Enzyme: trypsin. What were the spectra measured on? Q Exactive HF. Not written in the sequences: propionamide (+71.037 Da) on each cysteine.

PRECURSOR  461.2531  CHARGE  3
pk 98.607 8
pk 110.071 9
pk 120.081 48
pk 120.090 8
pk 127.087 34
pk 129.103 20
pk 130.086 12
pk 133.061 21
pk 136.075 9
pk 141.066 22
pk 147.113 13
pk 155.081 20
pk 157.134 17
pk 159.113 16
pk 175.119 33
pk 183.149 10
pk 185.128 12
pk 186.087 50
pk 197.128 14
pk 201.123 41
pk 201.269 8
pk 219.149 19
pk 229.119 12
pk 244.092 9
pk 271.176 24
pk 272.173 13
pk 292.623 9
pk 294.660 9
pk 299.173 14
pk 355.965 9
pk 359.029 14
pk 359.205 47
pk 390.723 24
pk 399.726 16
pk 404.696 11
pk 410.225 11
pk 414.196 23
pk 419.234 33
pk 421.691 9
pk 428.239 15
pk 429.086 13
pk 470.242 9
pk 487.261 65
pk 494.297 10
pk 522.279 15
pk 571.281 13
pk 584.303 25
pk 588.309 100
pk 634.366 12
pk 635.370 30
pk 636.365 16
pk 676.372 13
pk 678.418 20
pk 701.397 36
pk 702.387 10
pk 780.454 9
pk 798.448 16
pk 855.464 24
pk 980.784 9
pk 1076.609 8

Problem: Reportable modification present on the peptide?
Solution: Modifications to report: none.

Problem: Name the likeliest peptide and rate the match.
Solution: {"GGALDIGPLTQSPR": "99%"}

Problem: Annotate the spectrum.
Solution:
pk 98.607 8 ?
pk 110.071 9 ?
pk 120.081 48 ?
pk 120.090 8 ?
pk 127.087 34 int GP-28
pk 129.103 20 ?
pk 130.086 12 ?
pk 133.061 21 ?
pk 136.075 9 ?
pk 141.066 22 ?
pk 147.113 13 ?
pk 155.081 20 int GP
pk 157.134 17 int AL-28
pk 159.113 16 ?
pk 175.119 33 y1
pk 183.149 10 ?
pk 185.128 12 int AL
pk 186.087 50 b3
pk 197.128 14 ?
pk 201.123 41 int LD-28
pk 201.269 8 ?
pk 219.149 19 ?
pk 229.119 12 int LD
pk 244.092 9 ?
pk 271.176 24 a4
pk 272.173 13 y2
pk 292.623 9 ?
pk 294.660 9 y5^2+
pk 299.173 14 b4
pk 355.965 9 ?
pk 359.029 14 ?
pk 359.205 47 y3
pk 390.723 24 y7-18^2+
pk 399.726 16 y7^2+
pk 404.696 11 ?
pk 410.225 11 ?
pk 414.196 23 b5
pk 419.234 33 y8-18^2+
pk 421.691 9 ?
pk 428.239 15 y8^2+
pk 429.086 13 ?
pk 470.242 9 y4-17
pk 487.261 65 y4
pk 494.297 10 ?
pk 522.279 15 ?
pk 571.281 13 y5-17
pk 584.303 25 b7
pk 588.309 100 y5
pk 634.366 12 y12^2+
pk 635.370 30 ?
pk 636.365 16 ?
pk 676.372 13 ?
pk 678.418 20 ?
pk 701.397 36 y6
pk 702.387 10 ?
pk 780.454 9 ?
pk 798.448 16 y7
pk 855.464 24 y8
pk 980.784 9 ?
pk 1076.609 8 ?

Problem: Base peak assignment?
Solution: The ion observed at m/z 588.309 is y5. It represents the last 5 residues (TQSPR), charge 1+.

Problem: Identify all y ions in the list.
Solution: y1, y2, y3, y4, y5, y6, y7, y8 and y12.

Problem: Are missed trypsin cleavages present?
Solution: No site was missed.